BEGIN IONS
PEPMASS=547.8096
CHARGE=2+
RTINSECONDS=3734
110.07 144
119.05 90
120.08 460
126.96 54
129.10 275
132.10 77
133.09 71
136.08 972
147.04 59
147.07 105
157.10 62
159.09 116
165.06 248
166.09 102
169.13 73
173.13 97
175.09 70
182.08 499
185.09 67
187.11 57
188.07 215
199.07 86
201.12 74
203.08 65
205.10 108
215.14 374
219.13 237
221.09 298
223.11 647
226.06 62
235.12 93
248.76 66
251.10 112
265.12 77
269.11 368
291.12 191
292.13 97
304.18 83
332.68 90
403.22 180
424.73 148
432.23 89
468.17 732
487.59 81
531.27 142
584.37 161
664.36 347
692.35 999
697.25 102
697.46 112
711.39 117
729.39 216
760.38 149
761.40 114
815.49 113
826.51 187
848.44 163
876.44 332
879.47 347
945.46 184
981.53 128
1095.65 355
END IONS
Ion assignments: 182.08 is y(1) +Y | 269.11 is y(2) +S | 981.53 is y(8) | 215.14 is b(2) +IT | 584.37 is b(5) +KQL | 697.46 is b(6) +L | 826.51 is b(7) +E | 251.10 is y(2)-H2O | 432.23 is y(7)-NH3++ | 136.08 is immonium Y
Suggested sequence: ITKQLLESY (firm)
Chemical formula: C50H83N11O16 | Error: +2.5 ppm | Explained intensity: 24% | Bonds covered: 6 of 8 | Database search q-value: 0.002 | From protein: Unconventional myosin-Vc (MYO5C, Q9NQX4) | Protein positions: 1106-1114 | Species: Homo sapiens | Residues the ladder does not order: K3-L5

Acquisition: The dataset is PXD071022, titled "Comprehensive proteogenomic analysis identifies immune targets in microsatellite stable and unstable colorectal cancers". Material from Homo sapiens was analysed. Frozen tumour tissue was homogenised and lysed in CHAPS. MHC I complexes were immunoprecipitated with W6/32, eluted with acid and peptides desalted on C18 stage tips. Runs used a nanoLC Aurora 25 cm C18 column with a 106 min gradient on an Orbitrap Ascend in DDA mode. Sample conditions: material: primary tumor tissue (colon); clinical group: colorectal adenocarcinoma; extract: HLA class I peptides (W6/32 immunoprecipitation). Enzyme: none (no digestion step). The instrument was Orbitrap Ascend.